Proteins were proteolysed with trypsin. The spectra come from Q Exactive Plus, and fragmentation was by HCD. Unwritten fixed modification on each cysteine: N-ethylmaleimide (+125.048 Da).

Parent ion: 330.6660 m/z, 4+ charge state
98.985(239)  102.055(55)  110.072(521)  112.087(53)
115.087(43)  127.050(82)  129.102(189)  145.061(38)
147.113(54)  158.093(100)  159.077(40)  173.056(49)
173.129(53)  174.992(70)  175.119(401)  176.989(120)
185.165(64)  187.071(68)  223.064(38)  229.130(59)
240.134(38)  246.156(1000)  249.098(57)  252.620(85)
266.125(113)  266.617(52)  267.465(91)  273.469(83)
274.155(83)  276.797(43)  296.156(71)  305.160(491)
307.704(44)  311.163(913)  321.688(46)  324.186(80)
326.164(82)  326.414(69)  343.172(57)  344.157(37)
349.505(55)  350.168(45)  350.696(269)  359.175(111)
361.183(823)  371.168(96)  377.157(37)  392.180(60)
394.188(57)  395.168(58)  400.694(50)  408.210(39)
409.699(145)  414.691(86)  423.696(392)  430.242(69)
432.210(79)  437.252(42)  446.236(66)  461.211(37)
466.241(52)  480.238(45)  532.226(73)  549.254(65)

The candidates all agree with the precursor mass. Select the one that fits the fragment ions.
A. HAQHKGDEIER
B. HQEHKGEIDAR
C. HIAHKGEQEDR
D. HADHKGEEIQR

(B)
Ion matches (b and y): 1 for A, 10 for B, 1 for C and 2 for D.

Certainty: 99%
Fragment assignments:
mz,ion
102.06,Imm-E
110.07,Imm-H
112.09,Imm-R-NH3
158.09,y1-NH3
159.08,int GE-CO
175.12,y1
187.07,int GE
229.13,y2-NH3
246.16,y2
249.10,b2-NH3
266.13,b2
266.62,b4 2+
326.16,precursor-H2O 4+
326.41,precursor-H2O 4+ isotope
343.17,y3-H2O
344.16,y3-NH3
350.17,b6-H2O 2+
359.18,b6 2+
361.18,y3
377.16,b3-H2O
395.17,b3
414.69,b7-H2O 2+
423.70,b7 2+
480.24,b8 2+
532.23,b4